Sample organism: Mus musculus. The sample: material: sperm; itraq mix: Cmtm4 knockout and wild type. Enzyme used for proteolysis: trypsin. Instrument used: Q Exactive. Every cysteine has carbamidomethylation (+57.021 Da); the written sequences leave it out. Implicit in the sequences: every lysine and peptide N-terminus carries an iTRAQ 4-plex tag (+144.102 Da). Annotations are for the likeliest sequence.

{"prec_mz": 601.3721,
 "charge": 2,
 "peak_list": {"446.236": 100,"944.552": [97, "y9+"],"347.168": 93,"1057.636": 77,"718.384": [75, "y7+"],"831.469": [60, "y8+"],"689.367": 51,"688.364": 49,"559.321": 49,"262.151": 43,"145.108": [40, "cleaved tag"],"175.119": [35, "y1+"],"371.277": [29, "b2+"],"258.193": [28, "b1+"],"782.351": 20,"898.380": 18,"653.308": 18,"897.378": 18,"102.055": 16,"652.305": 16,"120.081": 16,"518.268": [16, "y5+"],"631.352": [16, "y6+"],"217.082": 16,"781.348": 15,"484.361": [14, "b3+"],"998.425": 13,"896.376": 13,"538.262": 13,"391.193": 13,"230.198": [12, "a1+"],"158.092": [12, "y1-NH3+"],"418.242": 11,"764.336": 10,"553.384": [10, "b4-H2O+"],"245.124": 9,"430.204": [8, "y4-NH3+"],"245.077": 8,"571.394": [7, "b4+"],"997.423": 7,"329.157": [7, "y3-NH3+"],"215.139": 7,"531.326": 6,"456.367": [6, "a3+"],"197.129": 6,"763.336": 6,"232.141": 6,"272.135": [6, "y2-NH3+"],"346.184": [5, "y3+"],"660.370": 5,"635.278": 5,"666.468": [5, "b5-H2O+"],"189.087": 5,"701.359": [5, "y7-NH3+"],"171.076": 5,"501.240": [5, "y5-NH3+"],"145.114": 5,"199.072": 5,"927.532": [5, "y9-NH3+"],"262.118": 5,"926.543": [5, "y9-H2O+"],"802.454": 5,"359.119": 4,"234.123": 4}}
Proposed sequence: ILISLATGNR
Est. probability: 99%
Lower-ranked matches: -
Formula: C50[13C]3H96N15[15N]O15 | Error: -1.3 ppm | Cleavages seen: 7 of 9 | Order not fixed by the main ion series: A6-T7, G8-N9